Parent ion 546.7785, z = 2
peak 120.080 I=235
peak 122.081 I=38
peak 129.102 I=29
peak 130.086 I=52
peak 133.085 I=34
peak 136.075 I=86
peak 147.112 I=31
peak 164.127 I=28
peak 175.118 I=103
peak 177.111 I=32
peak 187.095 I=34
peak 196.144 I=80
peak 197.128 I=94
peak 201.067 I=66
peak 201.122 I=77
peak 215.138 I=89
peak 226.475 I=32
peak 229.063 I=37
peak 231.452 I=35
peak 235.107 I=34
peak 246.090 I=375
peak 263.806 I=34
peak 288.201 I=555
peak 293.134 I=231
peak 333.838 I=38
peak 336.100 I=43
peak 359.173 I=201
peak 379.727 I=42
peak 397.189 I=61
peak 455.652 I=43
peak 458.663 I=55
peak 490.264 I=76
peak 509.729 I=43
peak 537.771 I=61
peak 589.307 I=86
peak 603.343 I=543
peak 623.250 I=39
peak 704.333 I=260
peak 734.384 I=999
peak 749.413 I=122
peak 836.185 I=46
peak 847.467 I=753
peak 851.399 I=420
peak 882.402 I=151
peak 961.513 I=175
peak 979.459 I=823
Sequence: MNLMISDLR [secure, 99%]
Theoretical neutral mass: 1091.5467 Da; Precursor error: -3.9 ppm; Share of listed intensity explained: 53%; Cleavages seen: 7 of 8; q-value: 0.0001; Precursor neutral mass: 1091.542 Da
Labelled peaks: [(175.118, "y1"), (288.201, "y2"), (490.264, "y4"), (603.343, "y5"), (734.384, "y6"), (847.467, "y7"), (961.513, "y8"), (246.090, "b2"), (359.173, "b3"), (229.063, "b2-NH3"), (537.771, "precursor-H2O++"), (201.122, "internal-IS")]

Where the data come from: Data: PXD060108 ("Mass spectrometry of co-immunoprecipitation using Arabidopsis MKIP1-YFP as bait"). The origin of the sample is Arabidopsis thaliana. The proteins had been digested by trypsin. Instrument for these spectra: Q Exactive. The peak lists were processed by MaxQuant, which moves fragments of known charge to their 1+ m/z.